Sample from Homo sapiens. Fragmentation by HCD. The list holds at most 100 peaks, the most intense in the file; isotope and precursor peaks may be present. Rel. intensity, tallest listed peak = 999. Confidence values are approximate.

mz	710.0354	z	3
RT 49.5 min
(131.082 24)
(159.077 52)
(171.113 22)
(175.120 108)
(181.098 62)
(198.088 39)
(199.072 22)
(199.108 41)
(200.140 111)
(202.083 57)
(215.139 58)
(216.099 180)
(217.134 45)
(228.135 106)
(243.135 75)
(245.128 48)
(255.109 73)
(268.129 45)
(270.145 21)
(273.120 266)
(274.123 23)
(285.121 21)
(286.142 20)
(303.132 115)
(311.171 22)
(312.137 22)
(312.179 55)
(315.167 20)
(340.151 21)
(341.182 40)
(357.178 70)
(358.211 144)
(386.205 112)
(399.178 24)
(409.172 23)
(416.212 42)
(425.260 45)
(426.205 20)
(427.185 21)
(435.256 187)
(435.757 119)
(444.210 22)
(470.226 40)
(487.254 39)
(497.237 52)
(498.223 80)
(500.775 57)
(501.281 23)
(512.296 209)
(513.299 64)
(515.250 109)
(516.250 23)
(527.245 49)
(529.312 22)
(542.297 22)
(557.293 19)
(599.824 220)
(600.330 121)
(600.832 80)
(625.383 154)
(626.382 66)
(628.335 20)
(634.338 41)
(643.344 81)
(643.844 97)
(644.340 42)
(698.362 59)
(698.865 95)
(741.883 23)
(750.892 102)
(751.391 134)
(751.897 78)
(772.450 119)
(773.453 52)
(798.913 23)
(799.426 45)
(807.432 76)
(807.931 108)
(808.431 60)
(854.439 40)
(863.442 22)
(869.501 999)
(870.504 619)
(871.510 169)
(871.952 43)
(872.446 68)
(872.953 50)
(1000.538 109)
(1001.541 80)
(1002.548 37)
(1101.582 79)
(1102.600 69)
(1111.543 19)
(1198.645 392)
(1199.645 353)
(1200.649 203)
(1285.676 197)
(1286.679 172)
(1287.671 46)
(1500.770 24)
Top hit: ASNLEISQSPTMPFLSLHR, probability 99%
Formula: C93H150N26O29S; Explained intensity: 93%; Cleavages seen: 16 of 18; From protein: TIR domain-containing adapter molecule 1 (TICAM1, Q8IUC6); Position in protein: 204-222
Fragment annotation: y1 (175.120), y2 (312.179), y3 (425.260), y4 (512.296), y5 (625.383), y6 (772.450), y7 (869.501), y7++ (435.256), y8 (1000.538), y8++ (500.775), y9 (1101.582), y10 (1198.645), y10++ (599.824), y11 (1285.676), y11++ (643.344), y13 (1500.770), y13++ (750.892), y14++ (807.432), y15++ (871.952), b2 (159.077), b3 (273.120), b4 (386.205), b5 (515.250), b6 (628.335), y9-H2O++ (542.297), y11-H2O++ (634.338), y12-H2O++ (698.362), y12-NH3++ (698.865), y13-H2O++ (741.883), y14-NH3++ (798.913), y15-NH3++ (863.442), b3-H2O (255.109), b5-H2O (497.237), b5-NH3 (498.223), b11-NH3 (1111.543), a2 (131.082), a3 (245.128), a4 (358.211), a5 (487.254), int(PT-CO) (171.113), int(PT-H2O) (181.098), int(SQ-H2O) (198.088), int(PT) (199.108), int(NL-CO) (200.140), int(SN) (202.083), int(LE-CO) (215.139), int(SQ) (216.099), int(NL) (228.135), int(LE) (243.135), int(SPT-H2O) (268.129), int(SQS-H2O) (285.121), int(SPT) (286.142), int(SQS) (303.132), int(SNL) (315.167), int(NLE) (357.178), int(SNLE) (444.210), b3 isotope (274.123), y7++ isotope (435.757), y8++ isotope (501.281), y4 isotope (513.299), b5 isotope (516.250), y10++ isotope (600.330), y10++ 2nd isotope (600.832), y5 isotope (626.382), y11++ isotope (643.844), y11++ 2nd isotope (644.340), y13++ isotope (751.391), y13++ 2nd isotope (751.897), y6 isotope (773.453), y14++ isotope (807.931), y14++ 2nd isotope (808.431), y7 isotope (870.504), y7 2nd isotope (871.510), y15++ isotope (872.446), y15++ 2nd isotope (872.953), y8 isotope (1001.541), y8 2nd isotope (1002.548), y10 isotope (1199.645), y10 2nd isotope (1200.649), y11 isotope (1286.679)